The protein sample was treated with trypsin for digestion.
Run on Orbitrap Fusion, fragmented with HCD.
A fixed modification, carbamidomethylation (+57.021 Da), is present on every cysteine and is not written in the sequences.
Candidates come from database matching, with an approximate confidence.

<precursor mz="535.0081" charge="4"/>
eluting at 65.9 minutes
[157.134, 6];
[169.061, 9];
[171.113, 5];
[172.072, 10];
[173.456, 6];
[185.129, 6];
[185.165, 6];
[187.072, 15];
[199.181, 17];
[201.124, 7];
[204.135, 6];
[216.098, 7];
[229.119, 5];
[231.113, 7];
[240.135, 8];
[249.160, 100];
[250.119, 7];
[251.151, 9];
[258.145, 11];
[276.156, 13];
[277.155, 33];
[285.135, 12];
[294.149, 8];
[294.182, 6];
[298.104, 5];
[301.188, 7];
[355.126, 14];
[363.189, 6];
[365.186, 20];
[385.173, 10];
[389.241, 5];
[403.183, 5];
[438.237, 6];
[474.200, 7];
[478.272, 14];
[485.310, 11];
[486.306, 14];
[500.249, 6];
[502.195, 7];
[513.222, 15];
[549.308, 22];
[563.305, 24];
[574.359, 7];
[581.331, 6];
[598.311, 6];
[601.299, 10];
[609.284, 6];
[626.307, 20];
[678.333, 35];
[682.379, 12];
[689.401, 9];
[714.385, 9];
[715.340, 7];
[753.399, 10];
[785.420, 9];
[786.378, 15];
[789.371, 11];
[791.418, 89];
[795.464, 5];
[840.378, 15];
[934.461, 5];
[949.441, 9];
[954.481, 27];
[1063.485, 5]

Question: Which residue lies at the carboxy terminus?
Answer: K = lysine.

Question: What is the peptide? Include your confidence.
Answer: FHNNLYLATNYANTHTDK
Estimated confidence: 99%

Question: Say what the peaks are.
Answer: b2 = 285.135; y3 = 363.189; y4 = 500.249; b4 = 513.222; a5 = 598.311; y5 = 601.299; b5-NH3 = 609.284; b5 = 626.307; y6 = 715.340; y7 = 786.378; b6 = 789.371; y8 = 949.441; y9 = 1063.485
Probable second peptide in the scan: LYLDSSIEK [z=2] - y2 = 276.156; b2 = 277.155; y3 = 389.241; y5 = 563.305; y6 = 678.333; y7 = 791.418; y8 = 954.481